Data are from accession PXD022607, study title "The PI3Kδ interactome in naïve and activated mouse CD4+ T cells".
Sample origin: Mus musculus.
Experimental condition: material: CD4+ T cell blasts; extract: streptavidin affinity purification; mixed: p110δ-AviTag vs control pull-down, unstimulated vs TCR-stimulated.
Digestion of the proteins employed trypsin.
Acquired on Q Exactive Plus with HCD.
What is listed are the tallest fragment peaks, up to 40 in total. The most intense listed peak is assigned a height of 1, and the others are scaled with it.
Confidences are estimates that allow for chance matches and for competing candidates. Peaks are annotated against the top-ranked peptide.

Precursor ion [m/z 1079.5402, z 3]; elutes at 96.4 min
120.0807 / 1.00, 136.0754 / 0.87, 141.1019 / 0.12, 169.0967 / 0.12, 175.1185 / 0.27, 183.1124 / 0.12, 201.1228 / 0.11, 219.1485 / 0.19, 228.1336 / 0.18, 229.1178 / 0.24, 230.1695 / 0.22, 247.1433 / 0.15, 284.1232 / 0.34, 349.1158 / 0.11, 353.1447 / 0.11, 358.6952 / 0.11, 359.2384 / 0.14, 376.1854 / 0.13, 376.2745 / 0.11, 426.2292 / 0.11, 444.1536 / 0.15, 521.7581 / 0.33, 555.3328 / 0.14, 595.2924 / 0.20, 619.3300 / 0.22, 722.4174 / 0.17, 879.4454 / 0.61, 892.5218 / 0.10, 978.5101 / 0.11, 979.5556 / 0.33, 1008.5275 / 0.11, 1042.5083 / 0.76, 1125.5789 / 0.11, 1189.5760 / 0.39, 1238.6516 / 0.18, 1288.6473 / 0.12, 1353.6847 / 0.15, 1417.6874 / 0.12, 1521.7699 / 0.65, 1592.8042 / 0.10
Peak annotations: 175.12 -> y1; 359.24 -> y3; 722.42 -> y6; 892.52 -> y8; 979.56 -> y9; 1238.65 -> y11; 1353.68 -> y12; 1521.77 -> y14; 1592.80 -> y15; 619.33 -> b3; 879.45 -> b5; 1042.51 -> b6; 1189.58 -> b7; 1288.65 -> b8; 1417.69 -> b9; 555.33 -> b3-CH4SO; 978.51 -> b6-CH4SO; 1125.58 -> b7-CH4SO; 141.10 -> internal AP-CO; 169.10 -> internal AP; 183.11 -> internal TV-H2O; 201.12 -> internal TV; 219.15 -> internal FV-CO; 228.13 -> internal VQ; 229.12 -> internal VE; 247.14 -> internal FV; 284.12 -> internal PAD; 376.19 -> internal FVE; 444.15 -> internal PADC(+57.02); 120.08 -> imm F; 136.08 -> imm Y; 230.17 -> cleaved tag
Putative peptide: (+229.16)-LM(+15.99)EPYYFVEVQAPADC(+57.02)VSAVYTVLAR
Conf.: 99%
Modified residues: a TMT 6/10/11-plex tag on the N-terminus, oxidation on M2 and carbamidomethylation on C16
Error: -4.6 ppm
Bonds covered: 15 of 25
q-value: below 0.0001
Taxon: Mus musculus
Order taken from the database: L1-E3, P4-Y5, V10-Q11, P13-A14, C16-V17, A19-V20, Y21-V23, L24-A25